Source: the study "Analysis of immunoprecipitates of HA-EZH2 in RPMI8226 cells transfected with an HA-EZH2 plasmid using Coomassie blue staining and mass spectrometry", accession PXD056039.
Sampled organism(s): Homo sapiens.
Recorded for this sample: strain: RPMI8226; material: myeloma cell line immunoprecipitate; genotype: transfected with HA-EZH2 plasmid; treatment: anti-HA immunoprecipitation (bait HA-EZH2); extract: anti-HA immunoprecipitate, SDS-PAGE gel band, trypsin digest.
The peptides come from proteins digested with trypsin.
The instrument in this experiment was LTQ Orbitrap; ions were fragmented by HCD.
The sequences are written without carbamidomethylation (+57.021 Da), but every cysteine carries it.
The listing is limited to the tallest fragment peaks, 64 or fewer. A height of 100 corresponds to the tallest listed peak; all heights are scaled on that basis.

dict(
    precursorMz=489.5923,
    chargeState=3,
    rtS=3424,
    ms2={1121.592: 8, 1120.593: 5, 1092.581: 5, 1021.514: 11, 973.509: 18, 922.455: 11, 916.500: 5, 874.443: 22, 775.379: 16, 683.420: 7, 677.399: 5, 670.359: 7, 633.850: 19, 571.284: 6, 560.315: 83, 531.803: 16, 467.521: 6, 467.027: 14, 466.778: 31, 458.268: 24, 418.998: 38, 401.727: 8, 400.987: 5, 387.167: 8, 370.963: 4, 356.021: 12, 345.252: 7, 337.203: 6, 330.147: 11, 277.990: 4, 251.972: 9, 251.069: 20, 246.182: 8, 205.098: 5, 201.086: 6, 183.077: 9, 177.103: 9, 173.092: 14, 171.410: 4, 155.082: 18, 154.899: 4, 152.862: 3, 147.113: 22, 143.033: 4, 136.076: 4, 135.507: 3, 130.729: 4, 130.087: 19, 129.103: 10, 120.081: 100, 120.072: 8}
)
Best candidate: EAFGFIERGDVVK - 99%
Mods: none
Monoisotopic mass: 1465.7565 Da
Error: -1.0 ppm
Backbone bonds with an ion: 9 of 12
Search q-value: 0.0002
Neutral mass: 1465.755 Da
Fragment annotation:
* 120.08 = imm F
* 560.32 = y10++
* 458.27 = y8++
* 147.11 = y1
* 130.09 = y1-NH3
* 633.85 = y11++
* 531.80 = y9++
* 173.09 = a2
* 330.15 = b3-H2O
* 129.10 = y1-H2O
* 177.10 = FG-CO internal
* 183.08 = b2-H2O
* 387.17 = b4-H2O
* 246.18 = y2
* 401.73 = y7++
* 345.25 = y3
* 201.09 = b2
* 337.20 = y6++
* 205.10 = FG internal